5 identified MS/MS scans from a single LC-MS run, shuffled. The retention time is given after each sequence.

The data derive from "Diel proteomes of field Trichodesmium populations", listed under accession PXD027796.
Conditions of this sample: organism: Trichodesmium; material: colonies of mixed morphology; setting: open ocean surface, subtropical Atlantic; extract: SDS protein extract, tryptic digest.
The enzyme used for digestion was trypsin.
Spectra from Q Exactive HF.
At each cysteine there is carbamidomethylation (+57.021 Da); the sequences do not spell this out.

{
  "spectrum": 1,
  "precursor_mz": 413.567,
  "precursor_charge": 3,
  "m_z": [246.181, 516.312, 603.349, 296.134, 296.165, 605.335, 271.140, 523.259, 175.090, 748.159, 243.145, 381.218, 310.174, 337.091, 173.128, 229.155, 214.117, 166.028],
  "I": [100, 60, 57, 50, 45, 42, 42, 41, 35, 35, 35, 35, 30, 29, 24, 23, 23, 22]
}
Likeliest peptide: GTHINISGGGVVK
How sure: high, 99%
Assignments: {"246.18": "y2", "173.13": "y3^2", "516.31": "y6", "603.35": "y7", "296.13": "b3", "523.26": "b5", "229.16": "y2-17", "214.12": "internal GGV", "271.14": "internal GGGV"}
Retention time: 69.4 min

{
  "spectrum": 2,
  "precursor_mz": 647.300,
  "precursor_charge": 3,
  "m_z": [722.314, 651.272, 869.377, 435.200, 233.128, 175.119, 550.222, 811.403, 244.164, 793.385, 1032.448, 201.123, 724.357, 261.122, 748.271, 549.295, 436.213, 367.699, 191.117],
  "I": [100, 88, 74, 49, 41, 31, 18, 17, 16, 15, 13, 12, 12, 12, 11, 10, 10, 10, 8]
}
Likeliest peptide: FDKGYISPYFATDMER
How sure: high, 99%
Assignments: {"175.12": "y1", "435.20": "y3", "550.22": "y4", "651.27": "y5", "722.31": "y6", "869.38": "y7", "1032.45": "y8", "724.36": "b6", "811.40": "b7", "793.39": "b7-18", "201.12": "internal IS", "233.13": "internal PY-28", "261.12": "internal PY"}
Retention time: 144.3 min

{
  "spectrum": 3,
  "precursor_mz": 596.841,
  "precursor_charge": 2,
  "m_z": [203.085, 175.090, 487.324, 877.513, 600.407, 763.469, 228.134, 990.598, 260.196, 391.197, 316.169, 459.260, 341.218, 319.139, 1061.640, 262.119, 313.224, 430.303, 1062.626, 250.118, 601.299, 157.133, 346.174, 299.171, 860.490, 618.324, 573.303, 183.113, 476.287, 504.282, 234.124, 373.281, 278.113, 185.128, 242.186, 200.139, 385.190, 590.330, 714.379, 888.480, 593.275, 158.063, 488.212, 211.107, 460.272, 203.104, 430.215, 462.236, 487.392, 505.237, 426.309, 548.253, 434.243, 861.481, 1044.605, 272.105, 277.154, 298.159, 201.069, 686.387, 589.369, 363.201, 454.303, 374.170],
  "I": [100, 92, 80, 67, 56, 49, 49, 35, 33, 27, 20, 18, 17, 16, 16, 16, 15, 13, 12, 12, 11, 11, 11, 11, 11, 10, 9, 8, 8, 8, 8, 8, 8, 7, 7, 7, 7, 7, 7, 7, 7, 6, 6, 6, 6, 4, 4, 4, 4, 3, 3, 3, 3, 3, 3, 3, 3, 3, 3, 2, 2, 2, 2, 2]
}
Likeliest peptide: MALNYIGGILK
How sure: high, 99%
Assignments: {"260.20": "y2", "373.28": "y3", "430.30": "y4", "487.32": "y5", "600.41": "y6", "763.47": "y7", "877.51": "y8", "990.60": "y9", "1061.64": "y10", "203.09": "b2", "316.17": "b3", "430.22": "b4", "593.28": "b5", "242.19": "y2-18", "860.49": "y8-17", "1044.61": "y10-17", "298.16": "b3-18", "175.09": "a2", "157.13": "internal AL-28", "185.13": "internal AL", "200.14": "internal LN-28", "228.13": "internal LN", "250.12": "internal NY-28", "277.15": "internal YI", "278.11": "internal NY", "299.17": "internal ALN", "341.22": "internal IGGI", "391.20": "internal LNY", "462.24": "internal ALNY", "504.28": "internal LNYI"}
Retention time: 167.6 min

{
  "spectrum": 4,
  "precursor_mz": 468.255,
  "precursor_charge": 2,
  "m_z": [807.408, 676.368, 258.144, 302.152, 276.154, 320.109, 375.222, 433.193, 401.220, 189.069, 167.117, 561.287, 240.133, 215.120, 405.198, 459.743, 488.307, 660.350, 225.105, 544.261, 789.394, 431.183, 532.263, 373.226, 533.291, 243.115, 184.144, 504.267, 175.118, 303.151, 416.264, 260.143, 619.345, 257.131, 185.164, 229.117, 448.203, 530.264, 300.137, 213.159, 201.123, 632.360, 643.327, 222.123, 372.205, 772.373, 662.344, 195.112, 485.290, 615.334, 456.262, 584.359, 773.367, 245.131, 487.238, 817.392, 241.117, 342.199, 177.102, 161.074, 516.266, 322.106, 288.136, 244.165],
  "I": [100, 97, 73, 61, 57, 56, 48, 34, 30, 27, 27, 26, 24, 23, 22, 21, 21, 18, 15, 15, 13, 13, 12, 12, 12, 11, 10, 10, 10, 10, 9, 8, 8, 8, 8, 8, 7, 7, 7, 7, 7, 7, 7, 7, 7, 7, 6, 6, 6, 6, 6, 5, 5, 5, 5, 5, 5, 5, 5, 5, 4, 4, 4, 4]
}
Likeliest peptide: KMGMLVEK
How sure: high, 99%
Assignments: {"276.15": "y2", "375.22": "y3", "488.31": "y4", "619.35": "y5", "676.37": "y6", "807.41": "y7", "260.14": "b2", "448.20": "b4", "561.29": "b5", "660.35": "b6", "789.39": "b7", "258.14": "y2-18", "243.12": "b2-17", "300.14": "b3-17", "544.26": "b5-17", "643.33": "b6-17", "772.37": "b7-17", "533.29": "a5", "632.36": "a6", "459.74": "precursor-17^2", "161.07": "internal MG-28", "185.16": "internal LV-28", "189.07": "internal MG", "201.12": "internal VE-28", "213.16": "internal LV", "229.12": "internal VE", "245.13": "internal ML", "302.15": "internal GML", "320.11": "internal MGM", "342.20": "internal LVE", "401.22": "internal GMLV", "433.19": "internal MGML"}
Retention time: 54.9 min

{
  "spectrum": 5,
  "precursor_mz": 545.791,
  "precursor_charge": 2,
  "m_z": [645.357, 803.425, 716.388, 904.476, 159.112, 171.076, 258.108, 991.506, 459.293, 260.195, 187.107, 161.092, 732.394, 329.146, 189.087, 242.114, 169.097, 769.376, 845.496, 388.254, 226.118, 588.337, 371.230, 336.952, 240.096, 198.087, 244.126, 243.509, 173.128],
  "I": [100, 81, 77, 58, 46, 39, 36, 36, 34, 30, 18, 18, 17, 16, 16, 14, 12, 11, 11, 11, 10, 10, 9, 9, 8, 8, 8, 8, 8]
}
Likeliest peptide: VSTSAGEAQLK
How sure: high, 99%
Assignments: {"260.20": "y2", "388.25": "y3", "459.29": "y4", "588.34": "y5", "645.36": "y6", "716.39": "y7", "803.43": "y8", "904.48": "y9", "991.51": "y10", "187.11": "b2", "371.23": "y3-17", "169.10": "b2-18", "159.11": "a2", "161.09": "internal ST-28", "171.08": "internal ST-18", "189.09": "internal ST", "240.10": "internal AGE-18", "258.11": "internal AGE", "329.15": "internal EAQ"}
Retention time: 44.1 min